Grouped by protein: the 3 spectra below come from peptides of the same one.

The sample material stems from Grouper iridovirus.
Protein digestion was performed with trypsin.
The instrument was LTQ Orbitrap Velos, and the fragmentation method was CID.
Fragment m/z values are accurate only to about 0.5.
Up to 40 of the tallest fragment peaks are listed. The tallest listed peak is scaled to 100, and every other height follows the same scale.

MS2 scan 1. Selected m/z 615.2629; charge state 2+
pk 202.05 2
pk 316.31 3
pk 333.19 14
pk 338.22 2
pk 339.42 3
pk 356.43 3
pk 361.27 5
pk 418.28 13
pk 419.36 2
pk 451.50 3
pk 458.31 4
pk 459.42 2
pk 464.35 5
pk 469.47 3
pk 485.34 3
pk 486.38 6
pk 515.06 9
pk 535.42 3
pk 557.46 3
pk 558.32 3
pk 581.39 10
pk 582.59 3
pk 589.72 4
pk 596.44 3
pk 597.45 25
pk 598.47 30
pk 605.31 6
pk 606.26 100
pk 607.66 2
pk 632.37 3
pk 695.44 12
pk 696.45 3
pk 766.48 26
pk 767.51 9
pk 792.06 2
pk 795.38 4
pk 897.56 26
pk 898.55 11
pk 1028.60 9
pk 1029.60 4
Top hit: NSMMANYGWR (confidence 0.99)
Fragment matches:
202.05  b2
316.31  b3-NH3
333.19  b3
361.27  y2
418.28  y3
419.36  y3 isotope
464.35  b4
515.06  y8 2+
535.42  b5
558.32  y9 2+
581.39  y4
606.26  p-H2O 2+
632.37  b6-NH3
695.44  y5
696.45  y5 isotope
766.48  y6
767.51  y6 isotope
795.38  b7-NH3
897.56  y7
898.55  y7 isotope
1028.60  y8
1029.60  y8 isotope

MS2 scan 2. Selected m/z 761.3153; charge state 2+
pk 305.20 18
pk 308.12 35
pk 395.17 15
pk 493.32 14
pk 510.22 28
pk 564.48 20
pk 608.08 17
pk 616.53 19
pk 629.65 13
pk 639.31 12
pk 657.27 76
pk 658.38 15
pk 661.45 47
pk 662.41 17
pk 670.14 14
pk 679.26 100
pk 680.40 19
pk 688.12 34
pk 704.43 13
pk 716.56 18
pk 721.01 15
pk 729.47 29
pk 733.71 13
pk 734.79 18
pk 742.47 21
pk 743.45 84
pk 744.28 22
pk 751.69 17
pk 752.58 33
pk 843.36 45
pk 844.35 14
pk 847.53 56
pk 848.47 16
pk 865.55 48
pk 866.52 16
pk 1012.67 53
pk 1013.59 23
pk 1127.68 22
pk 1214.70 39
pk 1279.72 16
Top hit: NQIHSVSVM(ox)DSC(cam)E (confidence 0.99)
Fragment matches:
308.12  y2
395.17  y3
493.32  b4
510.22  y4
564.48  b10 2+
608.08  b11 2+
639.31  y5-H2O
657.27  y5
658.38  y5 isotope
661.45  b6-H2O
688.12  b12 2+
704.43  y12 2+
752.58  p-H2O 2+
843.36  y7
844.35  y7 isotope
847.53  b8-H2O
865.55  b8
866.52  b8 isotope
1012.67  b9
1013.59  b9 isotope
1127.68  b10
1214.70  b11
1279.72  y11

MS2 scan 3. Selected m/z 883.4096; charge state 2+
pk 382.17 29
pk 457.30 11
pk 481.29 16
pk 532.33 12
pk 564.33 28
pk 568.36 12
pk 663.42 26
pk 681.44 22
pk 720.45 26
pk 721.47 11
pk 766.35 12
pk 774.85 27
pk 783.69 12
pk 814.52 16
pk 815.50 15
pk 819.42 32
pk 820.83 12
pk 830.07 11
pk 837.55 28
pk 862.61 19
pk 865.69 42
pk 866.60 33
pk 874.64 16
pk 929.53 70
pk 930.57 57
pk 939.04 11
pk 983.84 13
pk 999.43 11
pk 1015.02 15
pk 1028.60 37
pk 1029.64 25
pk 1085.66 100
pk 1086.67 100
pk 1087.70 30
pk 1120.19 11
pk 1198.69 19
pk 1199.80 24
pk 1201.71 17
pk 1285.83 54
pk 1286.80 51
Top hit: SMYVSLGVDQNDYFK (confidence 0.99)
Fragment matches:
382.17  b3
457.30  y3
481.29  b4
568.36  b5
663.42  b6-H2O
681.44  b6
720.45  b7-H2O
721.47  b7-H2O isotope
814.52  y6
837.55  b8
874.64  p-H2O 2+
929.53  y7
1028.60  y8
1029.64  y8 isotope
1085.66  y9
1198.69  y10
1285.83  y11
1286.80  y11 isotope

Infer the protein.
Sema domain-containing protein (GIV87, Q5GAC9).

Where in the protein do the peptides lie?
SMYVSLGVDQNDYFK (97-111), NSMMANYGWR (511-520), NQIHSVSVMDSCE (562-574).

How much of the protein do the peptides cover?
38/574 residues (7%).